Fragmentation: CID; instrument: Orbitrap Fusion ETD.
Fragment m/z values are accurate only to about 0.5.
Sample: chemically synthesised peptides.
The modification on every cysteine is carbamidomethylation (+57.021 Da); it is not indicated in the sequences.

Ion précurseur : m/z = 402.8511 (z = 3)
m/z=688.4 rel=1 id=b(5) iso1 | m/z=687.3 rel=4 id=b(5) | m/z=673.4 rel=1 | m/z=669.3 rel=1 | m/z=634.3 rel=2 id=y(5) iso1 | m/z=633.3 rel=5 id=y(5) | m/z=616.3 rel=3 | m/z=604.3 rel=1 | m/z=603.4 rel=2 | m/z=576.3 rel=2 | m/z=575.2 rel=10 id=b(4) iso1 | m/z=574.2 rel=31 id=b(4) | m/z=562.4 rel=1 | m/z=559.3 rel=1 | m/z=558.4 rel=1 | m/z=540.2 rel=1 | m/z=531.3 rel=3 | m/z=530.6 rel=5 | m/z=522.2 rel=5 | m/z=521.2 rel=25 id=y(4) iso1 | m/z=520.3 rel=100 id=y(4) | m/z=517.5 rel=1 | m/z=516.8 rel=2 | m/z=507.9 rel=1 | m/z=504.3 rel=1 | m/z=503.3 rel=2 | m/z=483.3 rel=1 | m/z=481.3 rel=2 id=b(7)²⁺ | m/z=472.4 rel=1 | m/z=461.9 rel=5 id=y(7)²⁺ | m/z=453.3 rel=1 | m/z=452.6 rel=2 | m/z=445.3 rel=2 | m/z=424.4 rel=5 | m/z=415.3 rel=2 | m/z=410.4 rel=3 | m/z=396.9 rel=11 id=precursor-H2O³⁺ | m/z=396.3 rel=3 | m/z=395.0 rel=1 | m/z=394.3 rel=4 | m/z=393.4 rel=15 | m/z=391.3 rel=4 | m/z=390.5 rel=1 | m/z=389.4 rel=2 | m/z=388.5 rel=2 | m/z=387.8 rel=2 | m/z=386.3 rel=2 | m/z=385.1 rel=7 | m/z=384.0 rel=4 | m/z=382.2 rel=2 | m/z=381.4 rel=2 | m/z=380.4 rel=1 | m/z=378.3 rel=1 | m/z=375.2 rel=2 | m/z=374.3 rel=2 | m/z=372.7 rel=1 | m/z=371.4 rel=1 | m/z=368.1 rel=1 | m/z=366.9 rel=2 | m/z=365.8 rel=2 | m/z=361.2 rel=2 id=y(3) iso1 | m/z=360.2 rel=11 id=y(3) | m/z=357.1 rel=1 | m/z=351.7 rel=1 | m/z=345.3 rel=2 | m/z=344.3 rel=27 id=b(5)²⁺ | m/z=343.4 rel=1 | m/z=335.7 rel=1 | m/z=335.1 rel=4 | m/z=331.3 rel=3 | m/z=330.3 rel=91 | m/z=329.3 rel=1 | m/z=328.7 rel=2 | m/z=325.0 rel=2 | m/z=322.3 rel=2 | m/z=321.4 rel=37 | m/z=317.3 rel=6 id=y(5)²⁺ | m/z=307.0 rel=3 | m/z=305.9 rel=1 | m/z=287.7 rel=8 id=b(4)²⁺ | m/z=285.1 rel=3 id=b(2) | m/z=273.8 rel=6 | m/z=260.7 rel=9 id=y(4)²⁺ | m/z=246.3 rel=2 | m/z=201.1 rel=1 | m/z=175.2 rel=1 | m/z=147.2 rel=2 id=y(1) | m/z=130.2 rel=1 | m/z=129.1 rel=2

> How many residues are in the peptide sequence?
It has 9 residues.

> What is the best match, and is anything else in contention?
1) FHCEICNVK (confidence 0.99)

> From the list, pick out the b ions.
b2, b4, b5 and b7.

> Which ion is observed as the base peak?
The peak at m/z 520.3 is assigned to y(4), which represents the last 4 residues (CNVK), charge 1+.

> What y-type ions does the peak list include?
y1, y3, y4, y5 and y7.